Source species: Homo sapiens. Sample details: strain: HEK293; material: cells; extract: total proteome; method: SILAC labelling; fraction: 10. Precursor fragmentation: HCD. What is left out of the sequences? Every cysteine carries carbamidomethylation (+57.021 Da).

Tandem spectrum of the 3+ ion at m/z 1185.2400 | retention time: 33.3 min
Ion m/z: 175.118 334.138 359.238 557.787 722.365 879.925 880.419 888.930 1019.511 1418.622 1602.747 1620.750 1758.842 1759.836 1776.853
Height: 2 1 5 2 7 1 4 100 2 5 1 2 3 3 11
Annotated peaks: y1 = 175.118, FAD internal = 334.138, y3 = 359.238, y10++ = 557.787, y13++ = 722.365, y16-H2O++ = 879.925, y16++ = 888.930, y16-H2O = 1758.842, y16-H2O 13C = 1759.836, y16 = 1776.853
Candidate sequences:
* AAKN(+0.98)LQEAEEWYKSKFADLSEAANRNNDALR (0.25)
* AAKNLQ(+0.98)EAEEWYKSKFADLSEAANRNNDALR (0.20)
* AAKNLQEAEEWYKSKFADLSEAANRNNDALR selected as M+1 (0.15)